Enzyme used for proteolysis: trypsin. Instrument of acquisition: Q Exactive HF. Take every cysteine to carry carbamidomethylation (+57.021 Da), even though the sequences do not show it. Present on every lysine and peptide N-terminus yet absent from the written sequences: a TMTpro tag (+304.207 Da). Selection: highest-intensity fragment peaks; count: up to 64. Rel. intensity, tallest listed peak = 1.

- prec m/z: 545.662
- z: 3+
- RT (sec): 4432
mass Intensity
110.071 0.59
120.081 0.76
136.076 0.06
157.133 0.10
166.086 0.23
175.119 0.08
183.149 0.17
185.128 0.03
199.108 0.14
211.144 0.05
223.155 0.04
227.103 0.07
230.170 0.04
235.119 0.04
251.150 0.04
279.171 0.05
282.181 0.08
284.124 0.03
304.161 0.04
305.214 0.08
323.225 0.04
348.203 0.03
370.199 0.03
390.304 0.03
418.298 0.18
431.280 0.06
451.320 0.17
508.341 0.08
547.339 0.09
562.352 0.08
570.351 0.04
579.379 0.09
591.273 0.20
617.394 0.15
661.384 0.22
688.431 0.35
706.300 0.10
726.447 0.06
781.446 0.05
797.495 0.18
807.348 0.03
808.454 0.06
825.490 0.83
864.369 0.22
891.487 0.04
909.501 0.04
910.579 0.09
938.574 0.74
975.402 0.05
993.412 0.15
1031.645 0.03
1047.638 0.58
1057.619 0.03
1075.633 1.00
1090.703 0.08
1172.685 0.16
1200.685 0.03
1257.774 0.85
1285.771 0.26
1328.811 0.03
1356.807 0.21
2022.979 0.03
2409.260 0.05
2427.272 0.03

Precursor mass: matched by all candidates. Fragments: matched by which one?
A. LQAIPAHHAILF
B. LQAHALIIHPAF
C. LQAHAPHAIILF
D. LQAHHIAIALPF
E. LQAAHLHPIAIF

Option E: LQAAHLHPIAIF. The b and y ions that match come to 7 for A, 5 for B, 6 for C, 4 for D and 11 for E.

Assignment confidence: 0.99
Annotation:
166.086 → y1
279.171 → y2
418.298 → b1
617.394 → b3
688.431 → b4
825.490 → b5
938.574 → b6
1075.633 → b7
1172.685 → b8
1285.771 → b9
1356.807 → b10
1057.619 → b7-18
726.447 → b11-18^2
390.304 → a1
797.495 → a5
910.579 → a6
1047.638 → a7
1257.774 → a9
1328.811 → a10
157.133 → int(IA-28)
183.149 → int(PI-28)
185.128 → int(IA)
211.144 → int(PI)
223.155 → int(HL-28)
235.119 → int(HP)
251.150 → int(HL)
282.181 → int(PIA)
348.203 → int(LHP)
110.071 → immonium H
120.081 → immonium F
305.214 → cleaved tag